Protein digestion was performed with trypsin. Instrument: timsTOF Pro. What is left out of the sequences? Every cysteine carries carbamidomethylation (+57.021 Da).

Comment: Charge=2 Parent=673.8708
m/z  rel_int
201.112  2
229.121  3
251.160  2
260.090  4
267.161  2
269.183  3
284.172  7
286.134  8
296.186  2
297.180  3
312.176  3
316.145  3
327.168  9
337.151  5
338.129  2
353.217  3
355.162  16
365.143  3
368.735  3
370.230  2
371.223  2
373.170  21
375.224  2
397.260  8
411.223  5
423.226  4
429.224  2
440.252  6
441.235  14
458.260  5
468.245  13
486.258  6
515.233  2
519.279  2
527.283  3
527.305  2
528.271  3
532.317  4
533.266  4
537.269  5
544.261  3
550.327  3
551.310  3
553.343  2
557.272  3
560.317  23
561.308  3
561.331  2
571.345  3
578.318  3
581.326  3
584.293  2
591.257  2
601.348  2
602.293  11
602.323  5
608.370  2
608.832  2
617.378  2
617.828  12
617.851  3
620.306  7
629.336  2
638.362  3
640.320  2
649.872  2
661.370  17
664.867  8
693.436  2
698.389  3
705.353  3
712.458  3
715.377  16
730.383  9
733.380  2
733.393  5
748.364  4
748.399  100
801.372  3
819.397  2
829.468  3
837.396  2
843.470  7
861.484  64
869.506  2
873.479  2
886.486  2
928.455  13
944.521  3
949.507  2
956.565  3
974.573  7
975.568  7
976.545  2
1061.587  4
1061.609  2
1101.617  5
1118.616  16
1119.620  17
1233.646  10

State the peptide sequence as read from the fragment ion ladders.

A precursor at m/z 673.8708 with charge 2+ means a neutral mass of 1345.727 Da.

The y series is read from the C-terminus and starts from water plus a proton (19.018):
y2 284.172: +265.154 = a gap (could be H + K, in either order)
y3 397.260: +113.088 = L/I
y4 560.317: +163.057 = Y
y5 661.370: +101.053 = T
y6 748.399: +87.029 = S
y7 861.484: +113.085 = L/I
y8 974.573: +113.089 = L/I
y9 1061.609: +87.036 = S
y10 1118.616: +57.007 = G
y11 1233.646: +115.030 = D
From the end of the y ladder to the whole peptide (MH+): 113.09 = L/I

Stepping through the b ions from the N-terminus, beginning from a proton (1.007):
b2 229.121: +228.114 = a gap (could be D + L/I, or E + V, in either order)
b4 373.170: +144.049 = a gap (could be G + S, in either order)
b5 486.258: +113.088 = L/I

These singly charged ions give only part of the sequence: LDGSLLSTYL<gap 265.154>. Read L as L or I.

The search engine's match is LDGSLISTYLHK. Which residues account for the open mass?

HK accounts for the 265.154 gap (calc. 265.154).
Calculated mass 1345.724 Da; observed 1345.727 Da.

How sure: near certain
Marked peaks: {"b2": 229.121, "DGS internal": 260.090, "y2": 284.172, "b4-H2O": 355.162, "b4": 373.170, "y3": 397.260, "a5": 458.260, "b5-H2O": 468.245, "b5": 486.258, "y10-NH3²⁺": 551.310, "y4": 560.317, "b6-H2O": 581.326, "y5": 661.370, "parent-H2O²⁺": 664.867, "y6-H2O": 730.383, "y6": 748.399, "y7-H2O": 843.470, "y7": 861.484, "y8-H2O": 956.565, "y8": 974.573, "y8+i": 975.568, "y9": 1061.609, "y10": 1118.616, "y10+i": 1119.620, "y11": 1233.646}